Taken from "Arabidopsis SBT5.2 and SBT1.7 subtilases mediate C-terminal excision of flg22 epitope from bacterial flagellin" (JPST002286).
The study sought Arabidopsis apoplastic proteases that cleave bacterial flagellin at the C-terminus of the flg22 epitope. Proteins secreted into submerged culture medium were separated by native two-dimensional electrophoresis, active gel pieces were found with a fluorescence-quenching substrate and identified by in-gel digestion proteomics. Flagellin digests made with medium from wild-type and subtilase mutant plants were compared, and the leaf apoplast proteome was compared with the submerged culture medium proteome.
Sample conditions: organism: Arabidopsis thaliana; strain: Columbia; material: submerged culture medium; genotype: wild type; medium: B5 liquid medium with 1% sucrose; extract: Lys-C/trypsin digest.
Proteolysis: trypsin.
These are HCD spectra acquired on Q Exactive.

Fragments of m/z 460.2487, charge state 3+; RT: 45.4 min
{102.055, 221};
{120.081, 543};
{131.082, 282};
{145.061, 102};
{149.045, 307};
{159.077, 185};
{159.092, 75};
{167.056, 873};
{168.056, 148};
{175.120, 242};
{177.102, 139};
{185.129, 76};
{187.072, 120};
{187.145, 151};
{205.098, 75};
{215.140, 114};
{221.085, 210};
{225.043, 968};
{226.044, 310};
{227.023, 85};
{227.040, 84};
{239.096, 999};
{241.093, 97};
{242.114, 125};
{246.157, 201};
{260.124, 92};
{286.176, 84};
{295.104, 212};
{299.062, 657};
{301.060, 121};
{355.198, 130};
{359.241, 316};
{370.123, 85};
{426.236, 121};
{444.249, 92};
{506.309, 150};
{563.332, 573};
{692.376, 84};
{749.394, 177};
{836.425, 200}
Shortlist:
1. SATLAVSGEGFLAR (prob. 99%)
Formula: C60H99N17O20
Precursor mass error: -0.7 ppm
Share of listed intensity explained: 39%
Bond coverage: 11 of 13
Assigned peaks:
{102.055, 221} imm E;
{120.081, 543} imm F;
{131.082, 282} a2;
{145.061, 102} unassigned;
{149.045, 307} unassigned;
{159.077, 185} b2;
{159.092, 75} unassigned;
{167.056, 873} unassigned;
{168.056, 148} unassigned;
{175.120, 242} y1;
{177.102, 139} unassigned;
{185.129, 76} unassigned;
{187.072, 120} unassigned;
{187.145, 151} unassigned;
{205.098, 75} unassigned;
{215.140, 114} unassigned;
{221.085, 210} unassigned;
{225.043, 968} unassigned;
{226.044, 310} unassigned;
{227.023, 85} unassigned;
{227.040, 84} unassigned;
{239.096, 999} unassigned;
{241.093, 97} unassigned;
{242.114, 125} b3-H2O;
{246.157, 201} y2;
{260.124, 92} b3;
{286.176, 84} int(ATL);
{295.104, 212} unassigned;
{299.062, 657} unassigned;
{301.060, 121} unassigned;
{355.198, 130} b4-H2O;
{359.241, 316} y3;
{370.123, 85} unassigned;
{426.236, 121} b5-H2O;
{444.249, 92} b5;
{506.309, 150} y4;
{563.332, 573} y5;
{692.376, 84} y6;
{749.394, 177} y7;
{836.425, 200} y8